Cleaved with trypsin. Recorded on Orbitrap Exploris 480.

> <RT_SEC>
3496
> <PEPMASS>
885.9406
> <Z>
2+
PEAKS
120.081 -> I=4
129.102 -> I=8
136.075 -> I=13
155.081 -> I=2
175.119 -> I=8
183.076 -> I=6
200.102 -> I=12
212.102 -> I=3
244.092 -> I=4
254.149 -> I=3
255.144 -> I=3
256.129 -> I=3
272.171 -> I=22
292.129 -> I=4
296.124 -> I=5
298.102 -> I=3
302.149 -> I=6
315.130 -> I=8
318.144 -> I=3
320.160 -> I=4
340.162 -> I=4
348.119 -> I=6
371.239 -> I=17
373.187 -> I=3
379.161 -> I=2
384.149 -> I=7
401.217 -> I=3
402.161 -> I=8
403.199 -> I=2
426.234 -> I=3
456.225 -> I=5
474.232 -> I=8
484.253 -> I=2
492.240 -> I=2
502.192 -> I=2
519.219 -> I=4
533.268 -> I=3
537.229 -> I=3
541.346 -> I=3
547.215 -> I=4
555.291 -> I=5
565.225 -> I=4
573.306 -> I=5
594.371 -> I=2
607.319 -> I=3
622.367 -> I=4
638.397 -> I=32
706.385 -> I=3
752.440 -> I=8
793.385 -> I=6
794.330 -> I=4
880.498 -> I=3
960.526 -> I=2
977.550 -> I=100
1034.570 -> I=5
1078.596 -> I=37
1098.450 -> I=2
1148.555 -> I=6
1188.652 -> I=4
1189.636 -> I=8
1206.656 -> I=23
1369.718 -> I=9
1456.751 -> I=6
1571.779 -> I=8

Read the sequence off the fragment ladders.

With a charge of 2+, the precursor at m/z 885.9406 amounts to 1769.867 Da as a neutral molecule.

y-ion ladder, read starting at the C-terminus, from H2O plus a proton (19.018):
y1 175.119: +156.101 = R
y2 272.171: +97.052 = P
y3 371.239: +99.068 = V
y5 541.346: +170.107 = a gap consistent with A + V, or G + L/I
y6 638.397: +97.051 = P
y7 752.440: +114.043 = N
y8 880.498: +128.058 = Q
y9 977.550: +97.052 = P
y10 1078.596: +101.046 = T
y11 1206.656: +128.060 = Q
y12 1369.718: +163.062 = Y
y13 1456.751: +87.033 = S
y14 1571.779: +115.028 = D
Final y -> MH+: 199.09 = a gap consistent with A + Q

b series from the N-terminal end, starting value H+ (1.007):
b2 200.102: +199.095 = a gap consistent with A + Q
b3 315.130: +115.028 = D
b4 402.161: +87.031 = S
b5 565.225: +163.064 = Y
b7 794.330: +229.105 = a gap consistent with Q + T

From these steps alone: [gap 199.095]DSYQTPQNP[gap 170.107]VPR.

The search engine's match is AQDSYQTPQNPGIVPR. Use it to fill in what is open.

The gap of 199.095 is AQ, calculated 199.096.
The gap of 170.107 is GI, calculated 170.106.
Peptide mass: 1769.870 Da (calculated).

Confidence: 99%
Peak labels: 136.08 immonium Y, 155.08 internal PG, 175.12 y1, 183.08 b2-NH3, 200.10 b2, 212.10 internal NP, 244.09 internal QD, 255.14 y2-NH3, 272.17 y2, 292.13 internal YQ, 298.10 b3-NH3, 315.13 b3, 340.16 internal PQN, 371.24 y3, 379.16 internal SYQ, 384.15 b4-H2O, 402.16 b4, 537.23 a5, 541.35 y5, 547.22 b5-H2O, 565.23 b5, 607.32 internal PQNPGI, 638.40 y6, 752.44 y7, 794.33 b7, 880.50 y8, 960.53 y9-NH3, 977.55 y9, 1078.60 y10, 1188.65 y11-H2O, 1189.64 y11-NH3, 1206.66 y11, 1369.72 y12, 1456.75 y13, 1571.78 y14